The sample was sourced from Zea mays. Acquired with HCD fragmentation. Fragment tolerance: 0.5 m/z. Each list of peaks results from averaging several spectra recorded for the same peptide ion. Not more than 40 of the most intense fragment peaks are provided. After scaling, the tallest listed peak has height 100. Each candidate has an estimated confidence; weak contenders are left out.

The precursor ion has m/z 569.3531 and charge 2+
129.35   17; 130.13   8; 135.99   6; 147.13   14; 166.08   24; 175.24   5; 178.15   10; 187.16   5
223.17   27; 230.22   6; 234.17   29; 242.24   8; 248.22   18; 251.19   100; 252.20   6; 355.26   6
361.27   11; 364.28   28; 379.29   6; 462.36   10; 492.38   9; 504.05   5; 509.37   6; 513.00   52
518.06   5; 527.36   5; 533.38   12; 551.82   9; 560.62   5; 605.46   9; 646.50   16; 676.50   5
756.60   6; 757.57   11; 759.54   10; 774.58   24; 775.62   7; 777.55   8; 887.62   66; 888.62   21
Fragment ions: y_1 at 147.13, a_2 at 223.17, y_2-H2O at 230.22, b_2-NH3 at 234.17, y_2 at 248.22, b_2 at 251.19, y_3 at 361.27, b_3 at 364.28, y_4 at 462.36, b_4 at 492.38, y_9-H2O²⁺ at 504.05, y_9²⁺ at 513.00, y_5 at 533.38, parent-H2O²⁺ at 560.62, b_5 at 605.46, y_6 at 646.50, b_6 at 676.50, y_7-H2O at 756.60, y_7-NH3 at 757.57, b_7-H2O at 759.54, y_7 at 774.58, y_7+i at 775.62, b_7 at 777.55, y_8 at 887.62, y_8+i at 888.62
Suggested sequence: LHLQIATLTK
Confidence: 99%
Close rivals: none found
Bonds covered: 9 of 9